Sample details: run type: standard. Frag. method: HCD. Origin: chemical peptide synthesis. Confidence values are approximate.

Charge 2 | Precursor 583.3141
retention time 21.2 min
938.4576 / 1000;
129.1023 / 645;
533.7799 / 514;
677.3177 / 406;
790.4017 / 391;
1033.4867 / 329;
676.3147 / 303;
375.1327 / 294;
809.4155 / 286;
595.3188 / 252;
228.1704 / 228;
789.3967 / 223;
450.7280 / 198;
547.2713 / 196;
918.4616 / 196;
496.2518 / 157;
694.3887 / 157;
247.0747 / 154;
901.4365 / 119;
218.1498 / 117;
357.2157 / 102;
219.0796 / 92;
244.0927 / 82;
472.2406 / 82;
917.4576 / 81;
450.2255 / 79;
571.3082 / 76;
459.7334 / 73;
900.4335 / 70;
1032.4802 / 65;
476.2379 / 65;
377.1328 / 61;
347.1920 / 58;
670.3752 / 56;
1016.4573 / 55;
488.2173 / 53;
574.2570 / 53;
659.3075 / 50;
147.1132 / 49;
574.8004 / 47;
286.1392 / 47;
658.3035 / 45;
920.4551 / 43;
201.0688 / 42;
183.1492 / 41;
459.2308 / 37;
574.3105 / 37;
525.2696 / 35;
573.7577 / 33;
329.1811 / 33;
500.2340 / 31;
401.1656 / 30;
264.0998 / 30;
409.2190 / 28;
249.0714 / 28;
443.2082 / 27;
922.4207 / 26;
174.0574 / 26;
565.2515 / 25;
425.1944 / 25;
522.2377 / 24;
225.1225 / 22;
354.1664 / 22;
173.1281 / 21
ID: VKEDVVSYAR, 99%
Modified residues: none
Calculated monoisotopic mass: 1164.6139 Da
Precursor mass error: -0.2 ppm
Bond coverage: 7 of 9
Precursor neutral mass: 1164.614 Da
Residues the ladder does not order: Y8-R10
Labelled peaks:
938.4576 / 1000 <y8>;
129.1023 / 645 <n/a>;
533.7799 / 514 <y9(2+)>;
677.3177 / 406 <n/a>;
790.4017 / 391 <n/a>;
1033.4867 / 329 <n/a>;
676.3147 / 303 <n/a>;
375.1327 / 294 <n/a>;
809.4155 / 286 <y7>;
595.3188 / 252 <y5>;
228.1704 / 228 <b2>;
789.3967 / 223 <n/a>;
450.7280 / 198 <n/a>;
547.2713 / 196 <n/a>;
918.4616 / 196 <n/a>;
496.2518 / 157 <y4>;
694.3887 / 157 <y6>;
247.0747 / 154 <n/a>;
901.4365 / 119 <n/a>;
218.1498 / 117 <n/a>;
357.2157 / 102 <b3>;
219.0796 / 92 <n/a>;
244.0927 / 82 <n/a>;
472.2406 / 82 <b4>;
917.4576 / 81 <n/a>;
450.2255 / 79 <n/a>;
571.3082 / 76 <b5>;
459.7334 / 73 <n/a>;
900.4335 / 70 <n/a>;
1032.4802 / 65 <n/a>;
476.2379 / 65 <n/a>;
377.1328 / 61 <n/a>;
347.1920 / 58 <n/a>;
670.3752 / 56 <b6>;
1016.4573 / 55 <n/a>;
488.2173 / 53 <n/a>;
574.2570 / 53 <n/a>;
659.3075 / 50 <n/a>;
147.1132 / 49 <n/a>;
574.8004 / 47 <precursor-NH3(2+)>;
286.1392 / 47 <n/a>;
658.3035 / 45 <n/a>;
920.4551 / 43 <n/a>;
201.0688 / 42 <n/a>;
183.1492 / 41 <n/a>;
459.2308 / 37 <n/a>;
574.3105 / 37 <precursor-H2O(2+)>;
525.2696 / 35 <y9-NH3(2+)>;
573.7577 / 33 <n/a>;
329.1811 / 33 <n/a>;
500.2340 / 31 <n/a>;
401.1656 / 30 <n/a>;
264.0998 / 30 <n/a>;
409.2190 / 28 <y3>;
249.0714 / 28 <n/a>;
443.2082 / 27 <n/a>;
922.4207 / 26 <n/a>;
174.0574 / 26 <n/a>;
565.2515 / 25 <n/a>;
425.1944 / 25 <n/a>;
522.2377 / 24 <n/a>;
225.1225 / 22 <n/a>;
354.1664 / 22 <n/a>;
173.1281 / 21 <n/a>
Probably co-isolated: MDQLEAEEAK, 2+, precursor 582.27. Ions: y1 147.1132, y2 218.1498, b2 247.0747, y3 347.1920, b3 375.1327, y4 476.2379, b4 488.2173, y5 547.2713, y6 676.3147, y7 789.3967, y8 917.4576, y9 1032.4802